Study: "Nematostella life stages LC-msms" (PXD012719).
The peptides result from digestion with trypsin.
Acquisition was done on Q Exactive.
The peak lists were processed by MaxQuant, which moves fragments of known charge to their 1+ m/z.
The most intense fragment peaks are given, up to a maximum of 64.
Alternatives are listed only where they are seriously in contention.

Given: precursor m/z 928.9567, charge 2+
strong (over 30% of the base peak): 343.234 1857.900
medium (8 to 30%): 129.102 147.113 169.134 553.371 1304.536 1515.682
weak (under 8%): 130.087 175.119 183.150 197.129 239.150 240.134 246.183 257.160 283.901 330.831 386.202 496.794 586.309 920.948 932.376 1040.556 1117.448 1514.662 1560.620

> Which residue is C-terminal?
The residue is lysine (K).

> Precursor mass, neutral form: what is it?
1855.899 Da, the result of (m/z minus 1.00728) times 2.

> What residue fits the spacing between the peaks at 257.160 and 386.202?
The separation is 129.042, consistent with glutamate (E) at residue mass 129.043.

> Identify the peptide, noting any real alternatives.
KQEEGNMDTAAEPIPVK
Probability correct: 99%

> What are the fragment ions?
y1-18 129.102, y1-17 130.087, y1 147.113, int. PV-28 169.134, int. PV 197.129, b2-18 239.150, b2-17 240.134, y2 246.183, b2 257.160, y3 343.234, b3 386.202, y5 553.371, y11^2 586.309, b8 932.376, y10 1040.556, b12 1304.536, b14 1514.662

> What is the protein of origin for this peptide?
Nuclear autoantigenic sperm protein (NEMVEDRAFT_v1g245662, A7SJG6), residues 396 to 412.

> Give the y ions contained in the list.
y1, y2, y3, y5, y10 and y11.

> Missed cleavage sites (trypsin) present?
It contains 1, located after K1.